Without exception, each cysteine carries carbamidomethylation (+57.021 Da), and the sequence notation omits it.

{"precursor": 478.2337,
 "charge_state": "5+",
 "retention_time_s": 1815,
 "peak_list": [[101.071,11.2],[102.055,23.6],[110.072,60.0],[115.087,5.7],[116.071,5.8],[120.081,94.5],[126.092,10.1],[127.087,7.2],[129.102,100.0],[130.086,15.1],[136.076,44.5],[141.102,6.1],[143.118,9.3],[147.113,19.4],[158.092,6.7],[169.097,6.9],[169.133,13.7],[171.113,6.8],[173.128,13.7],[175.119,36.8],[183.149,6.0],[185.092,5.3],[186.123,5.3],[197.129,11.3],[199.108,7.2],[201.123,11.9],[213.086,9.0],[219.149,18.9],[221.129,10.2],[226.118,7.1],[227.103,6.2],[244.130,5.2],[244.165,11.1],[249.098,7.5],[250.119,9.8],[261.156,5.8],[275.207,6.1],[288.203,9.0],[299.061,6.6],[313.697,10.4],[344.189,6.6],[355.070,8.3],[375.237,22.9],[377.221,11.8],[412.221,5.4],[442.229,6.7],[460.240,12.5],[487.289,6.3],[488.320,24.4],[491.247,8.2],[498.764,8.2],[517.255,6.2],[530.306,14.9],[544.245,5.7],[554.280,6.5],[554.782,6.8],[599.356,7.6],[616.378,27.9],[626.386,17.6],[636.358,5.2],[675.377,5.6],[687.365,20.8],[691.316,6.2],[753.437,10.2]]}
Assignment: KDYHFKVDNDENEHQLSLR
Estimated probability: 0.99
Not ruled out: none in contention
Chemical formula: C103H155N31O35; Theoretical neutral mass: 2386.1302 Da; Error: +0.8 ppm; Matched intensity: 51%; Bonds covered: 11 of 18; Protein's organism: Homo sapiens; Residues the ladder does not order: K1-D2, Y3-H4, K6-D8, N9-E11, N12-E13
Fragment ions: 101.071 -> Imm-Q | 102.055 -> Imm-E | 110.072 -> Imm-H | 120.081 -> Imm-F | 136.076 -> Imm-Y | 158.092 -> y1-NH3 | 173.128 -> int LS-CO | 175.119 -> y1 | 201.123 -> int LS | 226.118 -> b2-H2O | 227.103 -> b2-NH3 | 244.130 -> b2 | 288.203 -> y2 | 375.237 -> y3 | 377.221 -> y6(2+) | 488.320 -> y4 | 498.764 -> y8(2+) | 517.255 -> b8(2+) | 544.245 -> b4 | 554.280 -> y9-H2O(2+) | 554.782 -> y9-H2O(2+)+i | 599.356 -> y5-NH3 | 616.378 -> y5 | 691.316 -> b5 | 753.437 -> y6

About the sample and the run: Species of origin: Homo sapiens. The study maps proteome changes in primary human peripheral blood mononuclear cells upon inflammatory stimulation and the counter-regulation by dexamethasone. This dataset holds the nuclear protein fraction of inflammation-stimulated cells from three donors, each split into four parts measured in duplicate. Recorded for this sample: material: peripheral blood mononuclear cells; treatment: inflammatory stimulation; extract: nuclear proteins; method: Q Exactive LC-MS/MS. The fragmentation method was HCD.